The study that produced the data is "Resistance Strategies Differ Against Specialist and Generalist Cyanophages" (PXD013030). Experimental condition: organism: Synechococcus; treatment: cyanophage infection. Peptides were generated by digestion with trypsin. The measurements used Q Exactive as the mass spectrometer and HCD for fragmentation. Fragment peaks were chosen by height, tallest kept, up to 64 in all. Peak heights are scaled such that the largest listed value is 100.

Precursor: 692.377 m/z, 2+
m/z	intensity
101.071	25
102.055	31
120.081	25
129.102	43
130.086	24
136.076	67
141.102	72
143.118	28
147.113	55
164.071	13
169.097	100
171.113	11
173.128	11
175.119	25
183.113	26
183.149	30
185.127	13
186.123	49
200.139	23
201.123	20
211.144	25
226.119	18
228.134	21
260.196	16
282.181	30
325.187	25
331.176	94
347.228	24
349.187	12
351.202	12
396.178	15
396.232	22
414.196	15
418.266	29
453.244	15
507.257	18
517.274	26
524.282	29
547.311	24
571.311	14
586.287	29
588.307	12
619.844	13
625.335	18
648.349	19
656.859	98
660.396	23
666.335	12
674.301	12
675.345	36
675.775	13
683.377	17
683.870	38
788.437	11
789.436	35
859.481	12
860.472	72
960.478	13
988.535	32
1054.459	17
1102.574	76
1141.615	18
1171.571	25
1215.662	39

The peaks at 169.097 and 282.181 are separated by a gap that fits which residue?
The distance between the peaks is 113.084, which fits the residue mass of leucine or isoleucine (L/I), 113.084.

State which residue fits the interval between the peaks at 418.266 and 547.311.
Taking the difference yields 129.045, in agreement with glutamine (Q) with deamidation, residue mass 129.043.

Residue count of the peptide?
The peptide is 13 residues long.

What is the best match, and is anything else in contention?
APLNQAEIQ(+0.98)ASIK, 0.99

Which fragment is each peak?
y1 = 147.113, y2 = 260.196, y3 = 347.228, y4 = 418.266, y5 = 547.311, y6 = 660.396, y7 = 789.436, y8 = 860.472, y9 = 988.535, y10 = 1102.574, y11 = 1215.662, y12^2 = 656.859, b2 = 169.097, b3 = 282.181, b5 = 524.282, y1-18 = 129.102, y1-17 = 130.086, y12-17^2 = 648.349, b5-17 = 507.257, a2 = 141.102, p-18^2 = 683.377, p-17^2 = 683.870, internal SI-28 = 173.128, internal SI-18 = 183.113, internal PL-28 = 183.149, internal LN-28 = 200.139, internal SI = 201.123, internal PL = 211.144, internal LN = 228.134, internal PLN = 325.187, internal PLNQ = 453.244, immonium Q = 101.071, immonium E = 102.055